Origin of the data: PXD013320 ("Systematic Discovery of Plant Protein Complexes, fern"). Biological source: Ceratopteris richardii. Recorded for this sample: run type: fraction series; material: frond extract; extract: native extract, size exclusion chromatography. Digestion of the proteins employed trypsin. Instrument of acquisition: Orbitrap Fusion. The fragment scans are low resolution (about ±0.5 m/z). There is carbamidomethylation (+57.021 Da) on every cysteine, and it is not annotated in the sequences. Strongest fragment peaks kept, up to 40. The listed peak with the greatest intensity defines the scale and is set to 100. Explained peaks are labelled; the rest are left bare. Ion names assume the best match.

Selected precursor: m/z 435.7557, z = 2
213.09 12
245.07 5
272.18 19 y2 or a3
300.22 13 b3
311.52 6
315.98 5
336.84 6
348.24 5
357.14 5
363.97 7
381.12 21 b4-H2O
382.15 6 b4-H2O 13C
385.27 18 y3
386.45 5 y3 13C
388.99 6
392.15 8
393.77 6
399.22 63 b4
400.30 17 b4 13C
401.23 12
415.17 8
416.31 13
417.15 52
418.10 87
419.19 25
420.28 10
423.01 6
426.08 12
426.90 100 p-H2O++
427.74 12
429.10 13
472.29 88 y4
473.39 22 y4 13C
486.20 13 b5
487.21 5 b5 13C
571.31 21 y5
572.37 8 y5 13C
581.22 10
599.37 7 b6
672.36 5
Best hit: LEGVSIPR, 95%
Precursor error: -0.3 ppm; Explained intensity: 56%; Backbone bonds with an ion: 4 of 7; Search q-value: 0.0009; Source protein: GTP cyclohydrolase 1 (KP509_16G063000, A0A8T2T2M5); Protein positions: 265-272; Observed mass: 869.497 Da